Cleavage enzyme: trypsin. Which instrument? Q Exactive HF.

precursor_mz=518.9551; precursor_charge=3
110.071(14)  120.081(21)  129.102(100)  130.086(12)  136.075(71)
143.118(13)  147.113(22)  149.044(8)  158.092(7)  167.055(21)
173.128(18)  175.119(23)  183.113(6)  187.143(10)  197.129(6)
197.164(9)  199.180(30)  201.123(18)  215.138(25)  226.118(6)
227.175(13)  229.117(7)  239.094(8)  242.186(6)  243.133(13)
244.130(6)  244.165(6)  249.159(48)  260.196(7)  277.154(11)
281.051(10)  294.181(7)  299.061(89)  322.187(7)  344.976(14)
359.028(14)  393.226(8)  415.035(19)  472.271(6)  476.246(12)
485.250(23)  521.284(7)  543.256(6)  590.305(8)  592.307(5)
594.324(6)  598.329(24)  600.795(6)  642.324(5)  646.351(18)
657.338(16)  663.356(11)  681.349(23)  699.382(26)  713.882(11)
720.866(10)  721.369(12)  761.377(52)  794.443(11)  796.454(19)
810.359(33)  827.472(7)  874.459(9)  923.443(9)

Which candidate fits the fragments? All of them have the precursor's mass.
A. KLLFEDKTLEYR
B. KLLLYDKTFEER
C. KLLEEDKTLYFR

Option C: KLLEEDKTLYFR. How many b and y ions match? 6 for A, 5 for B and 11 for C.

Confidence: 99%
Matched peaks: 120.08 is immonium F | 136.08 is immonium Y | 158.09 is y1-NH3 | 175.12 is y1 | 242.19 is b2 | 243.13 is y3^2 | 322.19 is y2 | 485.25 is y3 | 598.33 is y4 | 600.80 is y9^2 | 657.34 is y10^2 | 699.38 is y5 | 713.88 is y11^2 | 827.47 is y6
Looks chimeric with: YLDGLTAER [z=2] - 277.15 is b2 | 476.25 is y4 | 646.35 is y6 | 761.38 is y7 | 874.46 is y8